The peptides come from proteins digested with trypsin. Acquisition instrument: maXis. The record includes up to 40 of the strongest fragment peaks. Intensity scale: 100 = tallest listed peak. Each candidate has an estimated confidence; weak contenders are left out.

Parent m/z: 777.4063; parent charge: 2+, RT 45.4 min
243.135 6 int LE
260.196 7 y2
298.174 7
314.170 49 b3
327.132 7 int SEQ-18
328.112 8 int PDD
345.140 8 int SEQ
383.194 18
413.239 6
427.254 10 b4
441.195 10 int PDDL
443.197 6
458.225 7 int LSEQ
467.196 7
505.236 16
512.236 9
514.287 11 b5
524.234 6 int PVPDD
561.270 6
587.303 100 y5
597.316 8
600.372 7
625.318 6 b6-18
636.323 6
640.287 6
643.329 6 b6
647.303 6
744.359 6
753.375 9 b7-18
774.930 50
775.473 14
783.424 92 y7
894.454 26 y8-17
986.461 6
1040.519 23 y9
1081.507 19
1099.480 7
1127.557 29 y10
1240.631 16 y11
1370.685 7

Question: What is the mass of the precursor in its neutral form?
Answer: M = (m/z − 1.00728) × 2 = 1552.798 Da.

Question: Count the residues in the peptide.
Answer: 14 residues long.

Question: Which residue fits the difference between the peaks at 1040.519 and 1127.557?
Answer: Spacing 87.038 -> serine (S), residue mass 87.032.

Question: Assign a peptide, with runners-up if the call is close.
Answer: ALELSEQPVPDDLK
Reliability: firm

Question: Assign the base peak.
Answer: m/z: 587.303 | Ion: y5 | Description: the last 5 residues (PDDLK), charge 1+

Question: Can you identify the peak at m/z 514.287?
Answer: Peak at m/z 514.287, assigned b5: the first 5 residues (ALELS), charge 1+.

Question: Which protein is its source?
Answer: DEAD-box ATP-dependent RNA helicase 42 (RH42, Q8H0U8), residues 894 to 907; it is shared, with other genes numbering 2.